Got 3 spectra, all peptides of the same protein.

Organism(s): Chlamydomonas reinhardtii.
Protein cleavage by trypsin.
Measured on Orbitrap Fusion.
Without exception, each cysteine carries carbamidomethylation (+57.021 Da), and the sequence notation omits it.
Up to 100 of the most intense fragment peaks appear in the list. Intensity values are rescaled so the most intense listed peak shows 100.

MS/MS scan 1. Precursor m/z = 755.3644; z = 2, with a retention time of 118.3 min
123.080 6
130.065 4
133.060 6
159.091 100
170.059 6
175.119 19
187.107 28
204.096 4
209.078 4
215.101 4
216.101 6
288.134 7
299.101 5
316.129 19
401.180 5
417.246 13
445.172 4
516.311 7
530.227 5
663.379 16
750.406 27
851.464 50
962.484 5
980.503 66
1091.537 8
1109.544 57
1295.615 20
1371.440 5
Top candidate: DVWEETSFVLER, confident, 99%
Fragment assignments:
  159.091 immonium W
  175.119 y1
  187.107 a2
  215.101 b2
  288.134 int WE-CO
  316.129 int WE
  401.180 b3
  417.246 y3
  445.172 int WEE
  516.311 y4
  530.227 b4
  663.379 y5
  750.406 y6
  851.464 y7
  962.484 y8-H2O
  980.503 y8
  1091.537 y9-H2O
  1109.544 y9
  1295.615 y10

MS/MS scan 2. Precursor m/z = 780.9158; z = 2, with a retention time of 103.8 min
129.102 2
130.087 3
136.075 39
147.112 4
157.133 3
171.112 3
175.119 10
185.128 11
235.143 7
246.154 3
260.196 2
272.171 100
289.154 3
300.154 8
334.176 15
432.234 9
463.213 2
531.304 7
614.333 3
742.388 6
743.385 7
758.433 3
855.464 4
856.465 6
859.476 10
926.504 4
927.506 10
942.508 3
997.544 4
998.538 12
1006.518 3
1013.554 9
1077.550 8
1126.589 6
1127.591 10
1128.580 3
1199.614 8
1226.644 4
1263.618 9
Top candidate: LALGEAM[+15.9949]TNLVWAR, confident, 99%
Fragment assignments:
  157.133 a2
  175.119 y1
  185.128 b2
  246.154 y2
  300.154 int LGE
  432.234 y3
  531.304 y4
  758.433 y6
  859.476 y7
  1006.518 y8
  1013.554 y9-CH4SO
  1077.550 y9
  1199.614 y11-CH4SO
  1263.618 y11

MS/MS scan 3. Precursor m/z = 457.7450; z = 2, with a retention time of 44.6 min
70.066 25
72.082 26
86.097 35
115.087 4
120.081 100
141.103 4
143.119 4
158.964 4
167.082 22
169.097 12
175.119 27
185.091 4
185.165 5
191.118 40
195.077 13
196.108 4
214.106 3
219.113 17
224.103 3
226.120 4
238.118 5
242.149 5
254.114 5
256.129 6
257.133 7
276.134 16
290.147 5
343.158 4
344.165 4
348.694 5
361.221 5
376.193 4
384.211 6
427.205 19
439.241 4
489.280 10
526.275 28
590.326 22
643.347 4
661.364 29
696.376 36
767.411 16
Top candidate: FAGLVHDR, confident, 99%
Fragment assignments:
  72.082 immonium V
  86.097 immonium L/I
  120.081 immonium F
  175.119 y1
  191.118 a2
  219.113 b2
  242.149 int AGL
  276.134 b3
  290.147 y2
  348.694 y6++
  384.211 y7++
  427.205 y3
  526.275 y4
  696.376 y6
  767.411 y7

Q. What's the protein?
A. phosphoribosylformylglycinamidine synthase (CHLRE_08g364800v5, A8J3Y6).

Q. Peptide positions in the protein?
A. FAGLVHDR (221-228), LALGEAMTNLVWAR (812-825), DVWEETSFVLER (1080-1091).

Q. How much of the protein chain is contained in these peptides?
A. 2% of the protein: 34 of 1403 residues.